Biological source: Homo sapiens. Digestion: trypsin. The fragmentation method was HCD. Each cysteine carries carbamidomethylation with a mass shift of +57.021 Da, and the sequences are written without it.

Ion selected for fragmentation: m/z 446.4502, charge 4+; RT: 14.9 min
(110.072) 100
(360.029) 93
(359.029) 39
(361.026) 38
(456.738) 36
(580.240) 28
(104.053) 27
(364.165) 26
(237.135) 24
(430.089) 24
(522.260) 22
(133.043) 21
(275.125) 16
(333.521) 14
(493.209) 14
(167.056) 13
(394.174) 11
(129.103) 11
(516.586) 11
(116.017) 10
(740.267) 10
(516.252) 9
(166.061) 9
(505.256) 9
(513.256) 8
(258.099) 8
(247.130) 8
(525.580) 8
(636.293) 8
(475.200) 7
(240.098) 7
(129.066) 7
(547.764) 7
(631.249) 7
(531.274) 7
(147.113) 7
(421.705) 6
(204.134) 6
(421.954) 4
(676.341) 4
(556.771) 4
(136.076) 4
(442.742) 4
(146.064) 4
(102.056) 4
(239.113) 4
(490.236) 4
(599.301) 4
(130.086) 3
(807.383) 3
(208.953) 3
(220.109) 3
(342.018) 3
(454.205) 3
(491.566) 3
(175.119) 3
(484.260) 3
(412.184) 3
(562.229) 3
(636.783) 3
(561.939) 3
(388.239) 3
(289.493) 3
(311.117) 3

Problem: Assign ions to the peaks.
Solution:
imm. E: 102.056
imm. M: 104.053
imm. H: 110.072
y1-H2O: 129.103
y1-NH3: 130.086
imm. C(cam): 133.043
imm. Y: 136.076
y1: 147.113
y2: 204.134
b2: 237.135
int. HT: 239.113
y3: 364.165
b8 2+: 456.738
y4-H2O: 475.200
y4: 493.209
b9-H2O 2+: 513.256
b9 2+: 522.260
y5-H2O: 562.229
y5: 580.240
b11-H2O 2+: 636.783
y6: 740.267

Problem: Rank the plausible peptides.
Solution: {"VHTGTRPYMCSECGK": "firm"}

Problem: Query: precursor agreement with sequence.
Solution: Theory gives m/z 446.4485; the error is then +3.9 ppm.